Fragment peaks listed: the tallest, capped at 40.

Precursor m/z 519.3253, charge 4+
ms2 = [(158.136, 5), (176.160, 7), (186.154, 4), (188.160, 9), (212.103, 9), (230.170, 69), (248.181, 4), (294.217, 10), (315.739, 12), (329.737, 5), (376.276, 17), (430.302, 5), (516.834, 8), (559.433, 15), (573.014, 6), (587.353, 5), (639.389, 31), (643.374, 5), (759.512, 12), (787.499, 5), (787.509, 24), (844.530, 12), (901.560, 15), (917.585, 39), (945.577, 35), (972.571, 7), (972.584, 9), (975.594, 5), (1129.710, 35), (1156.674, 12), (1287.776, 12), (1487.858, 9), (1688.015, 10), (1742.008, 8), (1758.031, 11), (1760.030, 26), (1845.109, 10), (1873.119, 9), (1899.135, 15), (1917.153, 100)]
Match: (tmt)-K(tmt)AEGTPNQGK(tmt)K(tmt)
ID confidence: 99%
Molecular formula: C80[13C]16H164N20[15N]4O25 | Share of listed intensity explained: 49% | Bond coverage: 8 of 10 | Observed mass: 2073.272 Da | Residues the ladder does not order: Q8-K10
Labelled peaks: whole tag (230.170); b_1^2 (294.217); b_2^2 (329.737); y_1 (376.276); y_5^2 (516.834); a_1 (559.433); a_3 (759.512); b_3 (787.509); b_4 (844.530); a_5 (917.585); b_5 (945.577); y_6 (1129.710); b_7 (1156.674); y_8 (1287.776); y_10 (1487.858)

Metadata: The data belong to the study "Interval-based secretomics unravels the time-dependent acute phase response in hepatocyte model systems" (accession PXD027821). Organism of origin: Homo sapiens. Experimental condition: material: secretome (cell culture supernatant). Digestion was done with trypsin. MS used: Q Exactive.